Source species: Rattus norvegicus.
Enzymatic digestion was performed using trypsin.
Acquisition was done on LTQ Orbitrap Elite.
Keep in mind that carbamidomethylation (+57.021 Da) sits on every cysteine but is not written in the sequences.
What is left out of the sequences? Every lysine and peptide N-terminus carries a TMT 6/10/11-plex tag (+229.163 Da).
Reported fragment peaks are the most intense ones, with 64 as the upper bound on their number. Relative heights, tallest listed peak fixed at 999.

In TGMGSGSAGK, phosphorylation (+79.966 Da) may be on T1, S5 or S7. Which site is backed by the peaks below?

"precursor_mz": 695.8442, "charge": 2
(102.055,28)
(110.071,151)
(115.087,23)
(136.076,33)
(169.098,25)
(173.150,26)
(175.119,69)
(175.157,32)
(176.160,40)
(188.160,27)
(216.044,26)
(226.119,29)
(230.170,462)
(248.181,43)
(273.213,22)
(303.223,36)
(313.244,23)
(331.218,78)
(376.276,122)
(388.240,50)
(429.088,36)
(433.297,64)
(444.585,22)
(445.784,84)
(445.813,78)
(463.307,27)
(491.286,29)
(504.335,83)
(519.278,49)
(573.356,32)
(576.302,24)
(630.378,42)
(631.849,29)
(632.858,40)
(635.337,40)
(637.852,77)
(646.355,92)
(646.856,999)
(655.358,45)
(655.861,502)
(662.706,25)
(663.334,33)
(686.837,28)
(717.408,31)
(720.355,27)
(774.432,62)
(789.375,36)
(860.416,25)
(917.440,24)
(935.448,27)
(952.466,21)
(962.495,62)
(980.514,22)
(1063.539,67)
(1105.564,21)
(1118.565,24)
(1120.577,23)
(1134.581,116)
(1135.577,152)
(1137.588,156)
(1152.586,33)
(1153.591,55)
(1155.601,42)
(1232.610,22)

Fits S7, not S5: b5 at 663.334 and b6 at 720.355. Checked against b1 at 331.218, b2 at 388.240 and b3 at 519.278: S7 fits, no fit for T1. The residue carrying it is S7: TGMGSGS[Phospho]AGK.

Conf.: 99%
Peak labels: y1 at 376.276, y2 at 433.297, y3 at 504.335, b1 at 331.218, b2 at 388.240, b3 at 519.278, b4 at 576.302, b5 at 663.334, b6 at 720.355, y4-98 at 573.356, y5-98 at 630.378, y6-98 at 717.408, y7-98 at 774.432, y9-98 at 962.495, b7-98 at 789.375, b8-98 at 860.416, b9-98 at 917.440, a1 at 303.223, a3 at 491.286, a5 at 635.337, parent-98^2 at 646.856, parent-18^2 at 686.837, tag ion at 230.170